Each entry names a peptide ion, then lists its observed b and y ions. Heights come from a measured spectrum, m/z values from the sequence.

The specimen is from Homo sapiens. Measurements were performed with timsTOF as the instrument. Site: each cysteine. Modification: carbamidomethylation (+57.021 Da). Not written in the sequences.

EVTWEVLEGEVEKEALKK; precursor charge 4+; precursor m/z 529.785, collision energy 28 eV
459.329	100	y(4)
516.245	51	b(4)
565.824	54	y(10)^2+
588.372	21	y(5)
630.346	56	y(11)^2+
645.288	21	b(5)
686.888	66	y(12)^2+
716.466	78	y(6)
744.356	7	b(6)
845.509	26	y(7)
985.509	24	b(17)^2+
1130.642	49	y(10)

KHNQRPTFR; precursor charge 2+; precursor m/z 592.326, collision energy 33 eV
322.187	73	y(2)
423.235	26	y(3)
508.263	85	b(4)
520.288	56	y(4)
664.364	69	b(5)
804.448	59	y(6)
918.490	57	y(7)
1009.533	100	b(8)

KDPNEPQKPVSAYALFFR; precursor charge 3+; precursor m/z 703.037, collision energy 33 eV
567.301	97	b(10)^2+
582.340	12	y(4)
584.267	47	b(5)
585.819	69	y(10)^2+
610.817	100	b(11)^2+
649.866	18	y(11)^2+
681.320	82	b(6)
727.867	39	b(13)^2+
762.422	64	y(13)^2+
809.379	41	b(7)
816.440	29	y(6)
887.477	44	y(7)
932.491	51	y(16)^2+
937.474	50	b(8)
974.509	42	y(8)
990.005	69	y(17)^2+
1073.578	53	y(9)
1170.631	56	y(10)
1298.726	31	y(11)

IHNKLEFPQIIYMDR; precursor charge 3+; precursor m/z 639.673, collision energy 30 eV
251.150	55	b(2)
490.272	38	b(8)^2+
518.268	39	y(8)^2+
554.301	49	b(9)^2+
584.250	58	y(4)
667.385	100	b(11)^2+
697.334	26	y(5)
735.415	34	b(6)
810.418	38	y(6)
833.935	54	y(13)^2+
938.476	25	y(7)
1035.529	46	y(8)

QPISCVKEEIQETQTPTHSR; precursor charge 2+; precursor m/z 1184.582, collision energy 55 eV
500.258	74	y(4)
586.265	71	b(5)
597.310	60	y(5)
685.334	30	b(6)
826.417	51	y(7)
927.464	62	y(8)
1184.565	100	y(10)
1184.598	93	b(10)

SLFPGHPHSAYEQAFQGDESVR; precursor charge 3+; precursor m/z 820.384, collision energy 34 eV
469.222	53	y(8)^2+
490.262	33	y(4)
605.289	31	y(5)
639.325	34	b(6)
662.309	44	b(12)^2+
662.310	94	y(6)
726.339	74	b(13)^2+
761.857	36	b(14)^2+
790.369	76	y(7)
835.392	64	b(15)^2+
862.387	56	y(15)^2+
899.421	31	b(16)^2+
910.914	47	y(16)^2+
927.932	51	b(17)^2+
937.437	55	y(8)
1008.474	37	y(9)
1056.480	100	y(19)^2+
1130.014	42	y(20)^2+
1136.533	22	y(10)
1323.612	18	b(12)